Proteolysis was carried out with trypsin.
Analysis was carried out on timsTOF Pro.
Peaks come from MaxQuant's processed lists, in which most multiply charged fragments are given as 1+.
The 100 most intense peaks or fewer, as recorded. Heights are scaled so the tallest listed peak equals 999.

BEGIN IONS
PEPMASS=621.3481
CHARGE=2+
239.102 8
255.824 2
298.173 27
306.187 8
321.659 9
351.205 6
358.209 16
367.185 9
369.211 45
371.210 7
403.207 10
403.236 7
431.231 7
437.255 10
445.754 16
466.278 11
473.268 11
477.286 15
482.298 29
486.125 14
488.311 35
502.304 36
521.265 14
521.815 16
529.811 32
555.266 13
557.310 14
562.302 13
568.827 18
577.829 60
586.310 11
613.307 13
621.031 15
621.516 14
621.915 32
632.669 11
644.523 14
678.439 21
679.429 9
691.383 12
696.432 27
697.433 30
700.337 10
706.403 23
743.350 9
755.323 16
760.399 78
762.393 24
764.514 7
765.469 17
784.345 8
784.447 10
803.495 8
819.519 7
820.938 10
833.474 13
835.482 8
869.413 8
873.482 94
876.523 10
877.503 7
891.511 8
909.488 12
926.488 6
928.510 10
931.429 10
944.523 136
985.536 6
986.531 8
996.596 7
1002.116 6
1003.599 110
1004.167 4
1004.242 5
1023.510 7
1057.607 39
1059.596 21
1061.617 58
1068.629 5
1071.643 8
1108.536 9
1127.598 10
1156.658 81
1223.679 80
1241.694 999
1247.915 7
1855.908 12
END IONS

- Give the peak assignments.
  y(2) +GY 239.102 | y(6) 760.399 | y(7) +L 873.482 | y(8) +A 944.523 | y(9) +L 1057.607 | y(10) 2+ +P 577.829 | b(3) +SPL 298.173 | b(4) +A 369.211 | b(5) +L 482.298 | b(6) +K[+86.0368] 696.432 | b(7) +H 833.474 | b(8) 2+ +G 445.754 | b(9) +L 1003.599 | b(9) 2+ 502.304 | b(4)-H2O 351.205 | b(10)-H2O 2+ 521.815 | precursor 1241.694

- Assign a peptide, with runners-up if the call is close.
  SPLALK[+86.0368]HGLGY [probable, 90%]

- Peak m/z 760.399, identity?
  Ion y(6) is the peak at m/z 760.399: the last 6 residues (KHGLGY), charge 1+.